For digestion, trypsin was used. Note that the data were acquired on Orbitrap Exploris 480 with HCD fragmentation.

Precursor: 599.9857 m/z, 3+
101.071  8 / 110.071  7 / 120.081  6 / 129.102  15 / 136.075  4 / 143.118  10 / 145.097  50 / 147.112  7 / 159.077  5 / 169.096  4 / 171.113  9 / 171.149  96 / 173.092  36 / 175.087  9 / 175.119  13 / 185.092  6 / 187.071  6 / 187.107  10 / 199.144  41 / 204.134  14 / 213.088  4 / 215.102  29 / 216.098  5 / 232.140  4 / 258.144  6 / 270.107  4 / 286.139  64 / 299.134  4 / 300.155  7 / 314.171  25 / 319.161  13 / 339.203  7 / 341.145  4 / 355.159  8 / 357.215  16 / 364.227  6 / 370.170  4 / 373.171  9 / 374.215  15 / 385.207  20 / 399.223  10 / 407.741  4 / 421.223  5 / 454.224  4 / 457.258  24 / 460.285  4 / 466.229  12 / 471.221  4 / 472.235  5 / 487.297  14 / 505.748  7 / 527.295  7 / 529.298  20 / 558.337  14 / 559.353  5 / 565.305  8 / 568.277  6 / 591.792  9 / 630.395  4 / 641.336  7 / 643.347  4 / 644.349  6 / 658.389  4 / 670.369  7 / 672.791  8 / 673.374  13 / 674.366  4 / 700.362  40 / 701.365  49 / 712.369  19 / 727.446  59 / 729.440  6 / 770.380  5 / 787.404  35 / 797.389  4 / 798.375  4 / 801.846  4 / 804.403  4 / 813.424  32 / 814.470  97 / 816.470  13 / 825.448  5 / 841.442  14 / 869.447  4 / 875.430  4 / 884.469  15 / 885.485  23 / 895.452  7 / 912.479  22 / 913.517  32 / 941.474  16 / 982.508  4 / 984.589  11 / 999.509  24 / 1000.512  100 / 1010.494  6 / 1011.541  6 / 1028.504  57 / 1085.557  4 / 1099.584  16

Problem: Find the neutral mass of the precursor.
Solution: 1796.935 Da, i.e. (m/z − 1.00728) × 3.

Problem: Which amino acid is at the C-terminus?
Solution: Arginine (R)

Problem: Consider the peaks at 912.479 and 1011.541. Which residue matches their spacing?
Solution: Gap: 99.062 | Match: valine (V) | Residue mass: 99.068

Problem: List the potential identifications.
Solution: KIDALENGAVNDALAQR
Chance of being right: 99%

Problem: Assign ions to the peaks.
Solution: 175.119 -> y(1) +R, 374.215 -> y(3) +AQ, 487.297 -> y(4) +L, 558.337 -> y(5) +A, 787.404 -> y(7) +ND, 357.215 -> b(3) +KID, 670.369 -> b(6) +ALE, 841.442 -> b(8) +NG, 421.223 -> b(8)^2+, 912.479 -> b(9) +A, 1011.541 -> b(10) +V, 770.380 -> y(7)-17, 385.207 -> y(7)-18^2+, 869.447 -> y(8)-17, 712.369 -> y(14)-18^2+, 339.203 -> b(3)-18, 895.452 -> b(9)-17, 101.071 -> immonium Q
Probable second peptide in the scan: TASGATFVFDGK, charge 2, m/z 600.80; its peaks: 147.112 -> y(1), 173.092 -> b(2), 204.134 -> y(2), 319.161 -> y(3), 466.229 -> y(4), 941.474 -> y(9), 1028.504 -> y(10)